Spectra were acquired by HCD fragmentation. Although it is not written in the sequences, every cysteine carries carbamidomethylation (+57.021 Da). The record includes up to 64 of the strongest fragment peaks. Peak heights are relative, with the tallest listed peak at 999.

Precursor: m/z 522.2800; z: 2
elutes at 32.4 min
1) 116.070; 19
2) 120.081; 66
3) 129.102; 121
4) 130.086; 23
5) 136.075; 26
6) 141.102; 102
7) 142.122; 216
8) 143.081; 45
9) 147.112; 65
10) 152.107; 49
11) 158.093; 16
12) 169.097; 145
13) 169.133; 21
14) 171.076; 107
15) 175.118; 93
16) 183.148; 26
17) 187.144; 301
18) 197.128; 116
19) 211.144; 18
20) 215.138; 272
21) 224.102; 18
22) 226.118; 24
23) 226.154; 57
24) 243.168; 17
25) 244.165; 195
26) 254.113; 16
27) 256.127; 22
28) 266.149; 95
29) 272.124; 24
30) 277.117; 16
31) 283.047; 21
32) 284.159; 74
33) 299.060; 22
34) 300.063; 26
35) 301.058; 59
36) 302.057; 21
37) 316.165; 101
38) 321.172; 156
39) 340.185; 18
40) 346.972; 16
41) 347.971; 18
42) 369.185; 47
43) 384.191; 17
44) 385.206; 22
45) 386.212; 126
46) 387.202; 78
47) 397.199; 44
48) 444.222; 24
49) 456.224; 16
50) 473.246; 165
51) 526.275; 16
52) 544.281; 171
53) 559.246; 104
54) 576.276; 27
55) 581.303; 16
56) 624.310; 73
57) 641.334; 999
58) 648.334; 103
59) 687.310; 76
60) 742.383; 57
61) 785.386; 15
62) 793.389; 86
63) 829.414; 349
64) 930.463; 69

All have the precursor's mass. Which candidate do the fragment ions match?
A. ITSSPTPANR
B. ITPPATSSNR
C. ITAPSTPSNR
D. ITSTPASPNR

ITSTPASPNR, candidate D. Matches among the b and y ions: 5 for A, 4 for B, 5 for C and 10 for D.

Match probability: 90%
Peak identities: y1 175.12, y3 386.21, y4 473.25, y5 544.28, y6 641.33, y6^2 321.17, y7 742.38, y8 829.41, y9 930.46, b2 215.14, y1-17 158.09, y3-17 369.19, y4-17 456.22, y5-18 526.28, y6-17 624.31, b2-18 197.13, b3-18 284.16, b4-18 385.21, a2 187.14, internal PA-28 141.10, internal PA 169.10, internal PAS 256.13